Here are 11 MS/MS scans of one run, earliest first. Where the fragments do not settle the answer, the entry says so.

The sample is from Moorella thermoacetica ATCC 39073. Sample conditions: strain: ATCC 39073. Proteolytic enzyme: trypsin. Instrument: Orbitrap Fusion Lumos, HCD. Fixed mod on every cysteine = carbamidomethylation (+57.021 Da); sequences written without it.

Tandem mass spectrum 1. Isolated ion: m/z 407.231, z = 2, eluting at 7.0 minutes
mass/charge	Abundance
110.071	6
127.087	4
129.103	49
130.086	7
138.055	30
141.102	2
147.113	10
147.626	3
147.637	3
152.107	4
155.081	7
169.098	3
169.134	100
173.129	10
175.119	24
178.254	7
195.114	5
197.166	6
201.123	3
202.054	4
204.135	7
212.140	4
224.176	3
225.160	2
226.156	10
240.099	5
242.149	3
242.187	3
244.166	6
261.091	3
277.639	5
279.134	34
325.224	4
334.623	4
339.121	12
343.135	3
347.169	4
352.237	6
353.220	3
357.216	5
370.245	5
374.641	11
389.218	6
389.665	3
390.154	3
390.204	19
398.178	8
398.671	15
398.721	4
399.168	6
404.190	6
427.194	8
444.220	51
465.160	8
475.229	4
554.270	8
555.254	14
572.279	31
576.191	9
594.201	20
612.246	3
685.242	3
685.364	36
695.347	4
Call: KLQPGDR
Confidence: 99%
Peak identities: y1 = 175.119 | b2-H2O = 224.176 | b2-NH3 = 225.160 | b2 = 242.187 | y5-H2O 2+ = 277.639 | y3 = 347.169 | b3-H2O = 352.237 | b3-NH3 = 353.220 | b3 = 370.245 | p-NH3 2+ = 398.721 | y4-NH3 = 427.194 | y4 = 444.220 | y5-H2O = 554.270 | y5-NH3 = 555.254 | y5 = 572.279 | y6 = 685.364

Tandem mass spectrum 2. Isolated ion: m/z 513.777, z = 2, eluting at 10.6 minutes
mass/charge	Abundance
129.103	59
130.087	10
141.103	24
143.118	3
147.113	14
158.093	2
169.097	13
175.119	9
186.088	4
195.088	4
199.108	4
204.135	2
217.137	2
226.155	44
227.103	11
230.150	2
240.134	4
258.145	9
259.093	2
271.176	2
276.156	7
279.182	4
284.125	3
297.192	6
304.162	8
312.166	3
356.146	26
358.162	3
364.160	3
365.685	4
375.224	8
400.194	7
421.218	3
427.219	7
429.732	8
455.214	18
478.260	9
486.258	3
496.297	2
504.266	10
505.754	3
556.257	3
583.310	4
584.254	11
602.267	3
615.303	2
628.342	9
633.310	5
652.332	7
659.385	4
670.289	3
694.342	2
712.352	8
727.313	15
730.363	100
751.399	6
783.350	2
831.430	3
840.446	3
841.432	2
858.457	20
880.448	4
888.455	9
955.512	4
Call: APKPEEVEK
Confidence: 99%
Peak identities: y1-H2O = 129.103 | y1-NH3 = 130.087 | a2 = 141.103 | y1 = 147.113 | b2 = 169.097 | PE-CO internal = 199.108 | PK internal = 226.155 | PE internal = 227.103 | y2-H2O = 258.145 | EE internal = 259.093 | y2 = 276.156 | b3-H2O = 279.182 | b3 = 297.192 | PEE internal = 356.146 | EEV internal = 358.162 | y6 2+ = 365.685 | y3 = 375.224 | y7-NH3 2+ = 421.218 | y7 2+ = 429.732 | PEEV internal = 455.214 | y8 2+ = 478.260 | y4-H2O = 486.258 | y4 = 504.266 | PEEVE internal = 584.254 | y5-H2O = 615.303 | y5 = 633.310 | b6 = 652.332 | y6-H2O = 712.352 | y6 = 730.363 | b7 = 751.399 | y7-H2O = 840.446 | y7-NH3 = 841.432 | y7 = 858.457 | b8 = 880.448 | y8 = 955.512

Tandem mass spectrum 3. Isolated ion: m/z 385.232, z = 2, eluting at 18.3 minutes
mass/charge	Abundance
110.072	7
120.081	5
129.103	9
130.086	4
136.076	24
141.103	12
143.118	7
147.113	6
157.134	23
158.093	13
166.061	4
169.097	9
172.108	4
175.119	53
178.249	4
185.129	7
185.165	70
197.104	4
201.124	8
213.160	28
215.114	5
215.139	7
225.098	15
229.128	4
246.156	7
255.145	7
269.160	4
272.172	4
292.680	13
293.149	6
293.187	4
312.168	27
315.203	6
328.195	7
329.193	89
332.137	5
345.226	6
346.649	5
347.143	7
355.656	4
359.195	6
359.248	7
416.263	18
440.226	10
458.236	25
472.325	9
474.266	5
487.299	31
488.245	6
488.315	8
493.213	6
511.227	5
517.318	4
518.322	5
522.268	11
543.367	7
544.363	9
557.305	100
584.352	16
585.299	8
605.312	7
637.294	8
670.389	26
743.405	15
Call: VLVEPGR
Confidence: 98%
Peak identities: y1-NH3 = 158.093 | y1 = 175.119 | a2 = 185.165 | b2 = 213.160 | y2-NH3 = 215.114 | y3-NH3 = 312.168 | y3 = 329.193 | y4-H2O = 440.226 | y4 = 458.236 | y5 = 557.305 | y6 = 670.389

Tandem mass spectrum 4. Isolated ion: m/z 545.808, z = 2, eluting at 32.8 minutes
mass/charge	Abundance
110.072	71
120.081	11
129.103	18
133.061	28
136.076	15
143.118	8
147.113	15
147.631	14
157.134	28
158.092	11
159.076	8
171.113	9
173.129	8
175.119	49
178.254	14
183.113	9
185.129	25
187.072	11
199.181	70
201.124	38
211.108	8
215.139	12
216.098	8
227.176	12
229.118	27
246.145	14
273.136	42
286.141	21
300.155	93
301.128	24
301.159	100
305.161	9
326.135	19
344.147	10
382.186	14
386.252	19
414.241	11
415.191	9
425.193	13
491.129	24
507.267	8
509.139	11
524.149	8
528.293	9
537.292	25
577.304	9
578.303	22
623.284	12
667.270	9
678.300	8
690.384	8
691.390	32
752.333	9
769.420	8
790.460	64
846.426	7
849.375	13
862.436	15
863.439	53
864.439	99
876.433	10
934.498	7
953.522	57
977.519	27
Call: REEVIAAFR
Confidence: 90%
Peak identities: immonium F = 120.081 | y1-NH3 = 158.092 | y1 = 175.119 | y2-NH3 = 305.161 | b3 = 415.191 | p-NH3 2+ = 537.292 | b7 = 769.420 | y8 = 934.498

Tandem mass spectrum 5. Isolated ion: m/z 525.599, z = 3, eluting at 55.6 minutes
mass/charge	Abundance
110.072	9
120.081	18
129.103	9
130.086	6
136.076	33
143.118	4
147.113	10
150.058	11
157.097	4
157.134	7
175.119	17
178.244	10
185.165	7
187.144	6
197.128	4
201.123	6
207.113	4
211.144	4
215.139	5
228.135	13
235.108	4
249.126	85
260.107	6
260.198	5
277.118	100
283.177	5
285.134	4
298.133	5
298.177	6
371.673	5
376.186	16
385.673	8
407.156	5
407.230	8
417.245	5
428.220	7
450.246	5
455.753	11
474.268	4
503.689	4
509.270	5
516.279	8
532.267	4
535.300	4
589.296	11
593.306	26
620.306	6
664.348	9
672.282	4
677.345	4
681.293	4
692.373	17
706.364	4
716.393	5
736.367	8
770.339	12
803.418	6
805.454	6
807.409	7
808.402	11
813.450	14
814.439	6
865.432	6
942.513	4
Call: YGQHFHIVGVFDR
Confidence: 99%
Peak identities: immonium H = 110.072 | immonium F = 120.081 | immonium Y = 136.076 | y1 = 175.119 | b6 2+ = 385.673 | y5 = 593.306 | y6 = 692.373 | y12 2+ = 706.364 | b6 = 770.339 | y7 = 805.454 | y8 = 942.513

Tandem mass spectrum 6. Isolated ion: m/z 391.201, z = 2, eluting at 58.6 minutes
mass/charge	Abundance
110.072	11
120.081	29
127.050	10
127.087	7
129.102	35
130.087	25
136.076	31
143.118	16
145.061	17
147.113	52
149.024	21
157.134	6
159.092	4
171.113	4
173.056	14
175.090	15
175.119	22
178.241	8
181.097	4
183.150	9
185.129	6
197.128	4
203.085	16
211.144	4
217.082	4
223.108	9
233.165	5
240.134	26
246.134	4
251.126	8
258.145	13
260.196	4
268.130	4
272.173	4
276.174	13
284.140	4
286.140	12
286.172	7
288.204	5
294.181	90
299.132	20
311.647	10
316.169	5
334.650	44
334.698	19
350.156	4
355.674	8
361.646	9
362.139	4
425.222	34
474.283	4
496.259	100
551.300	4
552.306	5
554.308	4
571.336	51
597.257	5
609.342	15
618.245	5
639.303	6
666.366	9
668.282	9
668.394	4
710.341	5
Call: DGLAMFK
Confidence: 99%
Peak identities: immonium F = 120.081 | y1-H2O = 129.102 | y1-NH3 = 130.087 | GL-CO internal = 143.118 | a2 = 145.061 | y1 = 147.113 | LA-CO internal = 157.134 | GL internal = 171.113 | b2 = 173.056 | AM-CO internal = 175.090 | LA internal = 185.129 | AM internal = 203.085 | a3 = 258.145 | b3-H2O = 268.130 | b3 = 286.140 | y2 = 294.181 | LAM internal = 316.169 | AMF internal = 350.156 | y3 = 425.222 | y4 = 496.259 | y5 = 609.342 | y6 = 666.366

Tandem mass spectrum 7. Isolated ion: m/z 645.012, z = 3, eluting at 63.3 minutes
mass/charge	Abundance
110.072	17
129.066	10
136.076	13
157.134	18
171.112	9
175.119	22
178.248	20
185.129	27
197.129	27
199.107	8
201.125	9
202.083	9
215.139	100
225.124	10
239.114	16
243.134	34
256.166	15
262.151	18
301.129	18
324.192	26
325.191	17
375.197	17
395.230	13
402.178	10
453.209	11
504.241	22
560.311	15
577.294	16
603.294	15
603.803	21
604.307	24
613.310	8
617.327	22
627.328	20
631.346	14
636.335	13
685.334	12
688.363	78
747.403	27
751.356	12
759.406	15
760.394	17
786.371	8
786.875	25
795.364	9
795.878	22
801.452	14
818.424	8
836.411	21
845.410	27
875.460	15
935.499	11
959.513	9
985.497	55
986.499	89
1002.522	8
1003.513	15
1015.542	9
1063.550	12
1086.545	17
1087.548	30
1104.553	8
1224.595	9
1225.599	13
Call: IAAFTSAPGSAGTLGAGDQIK
Confidence: 90%
Peak identities: a2 = 157.134 | b2 = 185.129 | b3 = 256.166 | y5 = 560.311 | y14-H2O 2+ = 627.328 | y6 = 631.346 | y14 2+ = 636.335 | y7 = 688.363 | b8 = 759.406 | y8 = 801.452 | y10 = 959.513
Looks chimeric with: EIVAMYHTPEAALEAER, 3+, precursor 643.98. Ions: y1 = 175.119 | b2 = 243.134 | y3 = 375.197 | y4 = 504.241 | y5 = 617.327 | y9 = 985.497 | y10 = 1086.545

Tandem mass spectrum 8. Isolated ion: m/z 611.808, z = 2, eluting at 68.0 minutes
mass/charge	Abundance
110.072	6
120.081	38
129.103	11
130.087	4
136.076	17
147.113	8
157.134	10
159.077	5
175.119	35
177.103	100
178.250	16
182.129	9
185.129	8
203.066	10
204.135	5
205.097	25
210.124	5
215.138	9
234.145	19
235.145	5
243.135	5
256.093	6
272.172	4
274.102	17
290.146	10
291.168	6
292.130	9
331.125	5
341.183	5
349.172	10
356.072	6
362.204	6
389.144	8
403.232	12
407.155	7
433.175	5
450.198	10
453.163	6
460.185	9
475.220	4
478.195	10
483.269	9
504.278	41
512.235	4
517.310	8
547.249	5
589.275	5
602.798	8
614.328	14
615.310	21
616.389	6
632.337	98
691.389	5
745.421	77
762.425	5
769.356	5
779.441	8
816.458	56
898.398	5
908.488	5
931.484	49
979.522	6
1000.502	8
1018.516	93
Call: GFSDAIQTLDR
Confidence: 99%
Peak identities: immonium F = 120.081 | AI-CO internal = 157.134 | y1 = 175.119 | a2 = 177.103 | AI internal = 185.129 | SD internal = 203.066 | b2 = 205.097 | TL internal = 215.138 | SDA-H2O internal = 256.093 | SDA internal = 274.102 | y2 = 290.146 | b3 = 292.130 | b4-H2O = 389.144 | y3 = 403.232 | b4 = 407.155 | a5 = 450.198 | b5-H2O = 460.185 | b5 = 478.195 | y4 = 504.278 | p-H2O 2+ = 602.798 | y5-H2O = 614.328 | y5-NH3 = 615.310 | y5 = 632.337 | y6 = 745.421 | y7 = 816.458 | y8 = 931.484 | y9-H2O = 1000.502 | y9 = 1018.516

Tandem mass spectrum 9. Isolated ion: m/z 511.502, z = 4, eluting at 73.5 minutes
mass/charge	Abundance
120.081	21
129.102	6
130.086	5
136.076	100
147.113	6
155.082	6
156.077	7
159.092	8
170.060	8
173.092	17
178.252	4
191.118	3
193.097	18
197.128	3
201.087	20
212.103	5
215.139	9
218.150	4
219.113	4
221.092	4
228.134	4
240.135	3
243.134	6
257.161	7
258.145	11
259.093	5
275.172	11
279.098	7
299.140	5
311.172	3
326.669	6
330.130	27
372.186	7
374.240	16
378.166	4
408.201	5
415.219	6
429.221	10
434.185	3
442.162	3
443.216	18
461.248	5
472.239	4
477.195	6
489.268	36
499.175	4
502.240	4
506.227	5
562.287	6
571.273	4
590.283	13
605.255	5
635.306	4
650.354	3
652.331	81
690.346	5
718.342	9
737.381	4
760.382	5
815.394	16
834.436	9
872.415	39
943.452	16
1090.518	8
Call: IHDFINYGEGLWHTGQR
Confidence: 60%
Other candidates: KVKFMNAWEVCGMWQK selected as M+1, probability 10%
Peak identities under the best match: immonium F = 120.081 | immonium Y = 136.076 | immonium W = 159.092 | b7-H2O 2+ = 443.216 | y4 = 461.248

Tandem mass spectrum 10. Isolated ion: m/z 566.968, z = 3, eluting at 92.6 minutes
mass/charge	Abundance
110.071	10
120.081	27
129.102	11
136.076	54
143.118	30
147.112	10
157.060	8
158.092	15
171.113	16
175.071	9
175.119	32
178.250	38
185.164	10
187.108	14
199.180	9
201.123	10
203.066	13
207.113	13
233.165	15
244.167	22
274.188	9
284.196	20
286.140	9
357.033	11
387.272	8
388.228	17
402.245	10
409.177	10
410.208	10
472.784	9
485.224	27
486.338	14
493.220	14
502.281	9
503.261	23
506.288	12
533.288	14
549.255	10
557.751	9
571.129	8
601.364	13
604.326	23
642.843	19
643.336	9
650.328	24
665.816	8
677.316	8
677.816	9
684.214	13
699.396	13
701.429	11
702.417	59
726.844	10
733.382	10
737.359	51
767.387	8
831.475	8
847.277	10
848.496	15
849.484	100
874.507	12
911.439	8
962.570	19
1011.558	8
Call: SDVISWHLQEIFPK
Confidence: 90%
Peak identities: immonium H = 110.071 | immonium F = 120.081 | y1-H2O = 129.102 | y1 = 147.112 | a2 = 175.071 | b2 = 203.066 | y2 = 244.167 | y8 2+ = 506.288 | y10 2+ = 642.843 | y11 2+ = 699.396 | y7 = 874.507 | y8 = 1011.558

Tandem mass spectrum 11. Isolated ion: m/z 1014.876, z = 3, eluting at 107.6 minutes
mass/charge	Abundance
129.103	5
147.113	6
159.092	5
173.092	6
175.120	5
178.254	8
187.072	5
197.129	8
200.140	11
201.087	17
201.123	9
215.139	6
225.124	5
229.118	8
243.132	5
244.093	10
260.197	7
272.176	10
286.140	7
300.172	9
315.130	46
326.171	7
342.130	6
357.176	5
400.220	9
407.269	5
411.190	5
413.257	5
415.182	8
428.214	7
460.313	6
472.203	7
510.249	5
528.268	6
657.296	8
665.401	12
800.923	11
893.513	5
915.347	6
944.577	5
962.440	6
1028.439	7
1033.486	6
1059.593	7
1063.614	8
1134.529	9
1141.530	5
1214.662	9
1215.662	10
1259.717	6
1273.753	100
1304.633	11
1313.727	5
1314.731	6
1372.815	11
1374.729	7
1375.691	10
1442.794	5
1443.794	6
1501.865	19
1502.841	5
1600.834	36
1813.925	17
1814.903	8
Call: WLLALFGSEVIPVELAGLTASNQTYGHR
Confidence: 90%
Peak identities: immonium W = 159.092 | y1 = 175.120 | a2 = 272.176 | b2 = 300.172 | b3 = 413.257 | y8 = 962.440 | y9 = 1033.486 | y10 = 1134.529 | y12 = 1304.633 | y13 = 1375.691 | y17 = 1813.925